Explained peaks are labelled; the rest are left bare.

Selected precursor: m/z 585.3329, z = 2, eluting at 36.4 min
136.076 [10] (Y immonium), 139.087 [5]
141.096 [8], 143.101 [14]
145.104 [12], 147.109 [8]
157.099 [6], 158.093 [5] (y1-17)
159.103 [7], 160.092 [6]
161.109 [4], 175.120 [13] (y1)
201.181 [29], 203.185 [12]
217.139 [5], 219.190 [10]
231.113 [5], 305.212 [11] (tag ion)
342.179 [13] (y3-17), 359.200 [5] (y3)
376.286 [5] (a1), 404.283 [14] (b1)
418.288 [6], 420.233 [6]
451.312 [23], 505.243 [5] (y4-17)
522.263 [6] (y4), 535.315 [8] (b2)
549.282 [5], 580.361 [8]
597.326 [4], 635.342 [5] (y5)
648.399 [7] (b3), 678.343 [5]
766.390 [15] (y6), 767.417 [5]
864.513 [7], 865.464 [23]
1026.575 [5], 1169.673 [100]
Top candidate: [iTRAQ8plex]-VMLYPSR
Reliability: confident, 99%
Alternative assignments: -
Modifications: an iTRAQ 8-plex tag on the N-terminus
Formula: C46[13C]7H88N13[15N]O13S
Share of listed intensity explained: 27%
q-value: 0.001
Protein match: Large ribosomal subunit protein eL33 (RPL35A, P18077)
Protein positions: 103-109
Protein's organism: Homo sapiens

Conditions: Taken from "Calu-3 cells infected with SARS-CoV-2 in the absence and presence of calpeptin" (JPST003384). Origin (species): Homo sapiens. Conditions of this sample: strain: Calu-3; material: cells. Proteins were cut into peptides with trypsin. Instrument of acquisition: TripleTOF 5600.